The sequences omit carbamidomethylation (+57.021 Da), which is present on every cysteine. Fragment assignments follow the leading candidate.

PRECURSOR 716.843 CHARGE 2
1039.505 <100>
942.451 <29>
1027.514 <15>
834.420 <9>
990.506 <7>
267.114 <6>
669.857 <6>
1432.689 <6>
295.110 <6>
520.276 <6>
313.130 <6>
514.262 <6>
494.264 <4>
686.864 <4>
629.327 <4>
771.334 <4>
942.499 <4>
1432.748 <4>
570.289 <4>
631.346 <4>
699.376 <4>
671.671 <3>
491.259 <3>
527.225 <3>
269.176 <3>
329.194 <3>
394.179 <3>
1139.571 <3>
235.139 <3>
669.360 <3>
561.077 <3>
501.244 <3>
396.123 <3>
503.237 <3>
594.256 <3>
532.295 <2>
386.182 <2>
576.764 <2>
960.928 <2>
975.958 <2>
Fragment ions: y5 = 629.327; y8 +PES = 942.451; y9 +P = 1039.505; b2 +MY = 295.110; b3 +V = 394.179; y4-H2O = 514.262; a2 = 267.114
Assignment: MYVPPESPELDR (confidence 90%)
Formula: C63H97N15O21S
Share of listed intensity explained: 53%
Cleavages seen: 4 of 11
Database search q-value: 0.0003
From protein: DNA helicase RecQ (CCNA_03578, A0A0H3CDG4)
Precursor neutral mass: 1431.671 Da
Residues the ladder does not order: M1-Y2, P5-S7, P8-R12

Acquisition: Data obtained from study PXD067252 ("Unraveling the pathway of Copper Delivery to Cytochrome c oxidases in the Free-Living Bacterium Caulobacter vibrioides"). The sample material stems from Caulobacter vibrioides NA1000. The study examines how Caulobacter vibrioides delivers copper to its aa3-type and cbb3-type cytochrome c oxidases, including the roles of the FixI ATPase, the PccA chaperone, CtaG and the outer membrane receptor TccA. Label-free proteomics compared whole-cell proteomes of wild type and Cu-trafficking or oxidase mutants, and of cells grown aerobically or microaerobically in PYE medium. Recorded for this sample: strain: NA1000; material: whole cells. Proteins were subjected to digestion with trypsin. MS/MS acquired on timsTOF Pro.